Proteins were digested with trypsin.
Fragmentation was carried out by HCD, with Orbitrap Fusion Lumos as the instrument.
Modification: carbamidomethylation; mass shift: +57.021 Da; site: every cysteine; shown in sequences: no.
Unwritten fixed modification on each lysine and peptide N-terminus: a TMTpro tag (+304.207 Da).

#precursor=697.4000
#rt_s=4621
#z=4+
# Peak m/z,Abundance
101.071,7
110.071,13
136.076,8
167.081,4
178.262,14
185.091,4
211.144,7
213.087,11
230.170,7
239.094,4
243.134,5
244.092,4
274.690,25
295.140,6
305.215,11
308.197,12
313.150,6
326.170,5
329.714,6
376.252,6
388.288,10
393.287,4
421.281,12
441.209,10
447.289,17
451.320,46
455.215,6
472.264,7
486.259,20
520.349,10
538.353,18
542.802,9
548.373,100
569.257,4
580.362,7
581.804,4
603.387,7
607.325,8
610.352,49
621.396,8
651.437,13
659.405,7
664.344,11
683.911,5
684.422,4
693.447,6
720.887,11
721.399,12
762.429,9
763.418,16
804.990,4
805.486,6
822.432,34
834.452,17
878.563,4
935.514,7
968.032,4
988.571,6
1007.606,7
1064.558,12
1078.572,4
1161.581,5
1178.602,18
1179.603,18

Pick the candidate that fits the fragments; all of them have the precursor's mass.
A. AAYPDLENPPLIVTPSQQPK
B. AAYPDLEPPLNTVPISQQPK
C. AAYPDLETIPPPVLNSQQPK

Candidate A.

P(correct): 0.90
Peak assignments: imm(Q) = 101.07, imm(Y) = 136.08, int. PS-H2O = 167.08, int. PS = 185.09, int. PL = 211.14, int. PD = 213.09, int. LE = 243.13, int. EN = 244.09, y2 2+ = 274.69, int. PSQ-H2O = 295.14, cleaved tag = 305.22, int. PPL = 308.20, int. PSQ = 313.15, int. PDL = 326.17, b1 = 376.25, int. PPLI = 421.28, int. PSQQ = 441.21, b2 = 447.29, y1 = 451.32, int. PDLE = 455.22, int. PPLIV = 520.35, y2 = 548.37, int. PDLEN = 569.26, b3 = 610.35, int. PPLIVT = 621.40, y3-NH3 = 659.41, y12 2+ = 804.99, y12 2+ M+1 = 805.49, b5 = 822.43, b6 = 935.51, y6 = 988.57, b7 = 1064.56, b8-NH3 = 1161.58, b8 = 1178.60, b8 M+1 = 1179.60
Apparently also in the isolation window: TELDAHLENLLSK (3+), giving y2 = 538.35, y3 = 651.44, b4 = 763.42, b5 = 834.45, y5 = 878.56, y6 = 1007.61